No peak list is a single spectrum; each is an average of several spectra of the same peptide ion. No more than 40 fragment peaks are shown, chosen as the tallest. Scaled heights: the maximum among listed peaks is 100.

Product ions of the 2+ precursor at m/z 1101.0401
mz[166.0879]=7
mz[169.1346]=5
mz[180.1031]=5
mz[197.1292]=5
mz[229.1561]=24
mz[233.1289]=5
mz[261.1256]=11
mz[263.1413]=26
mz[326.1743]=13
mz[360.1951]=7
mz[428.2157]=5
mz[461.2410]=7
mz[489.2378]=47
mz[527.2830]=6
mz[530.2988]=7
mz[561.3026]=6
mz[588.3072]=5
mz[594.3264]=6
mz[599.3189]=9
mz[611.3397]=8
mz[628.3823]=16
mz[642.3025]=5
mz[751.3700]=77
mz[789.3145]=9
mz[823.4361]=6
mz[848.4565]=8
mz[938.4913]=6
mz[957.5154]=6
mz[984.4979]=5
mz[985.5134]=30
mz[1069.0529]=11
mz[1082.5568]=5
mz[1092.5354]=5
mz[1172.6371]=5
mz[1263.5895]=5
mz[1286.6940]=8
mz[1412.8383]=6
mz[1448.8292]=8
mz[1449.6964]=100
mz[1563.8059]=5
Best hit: LM(ox)TEFNYNSVMQVPRVEK, good, 90%
Mods: oxidation on M2
Formula: C96H153N25O30S2
Calculated monoisotopic mass: 2200.0657 Da
Share of listed intensity explained: 33%
Bonds covered: 6 of 17
Source protein: Large ribosomal subunit protein uL5 (rplE, P62399)
Position in protein: 16-33
Taxon: Escherichia coli
Peak labels:
ion	m/z
b2-CH4SO+	197.1292
a2+	233.1289
b2+	261.1256
y5-NH3+	611.3397
y5+	628.3823
precursor-CH4SO++	1069.0529
precursor-NH3++	1092.5354
y10+	1172.6371
y11+	1286.6940
y12+	1449.6964
y13+	1563.8059

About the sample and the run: Species: Escherichia coli. The experiment used HCD for fragmentation.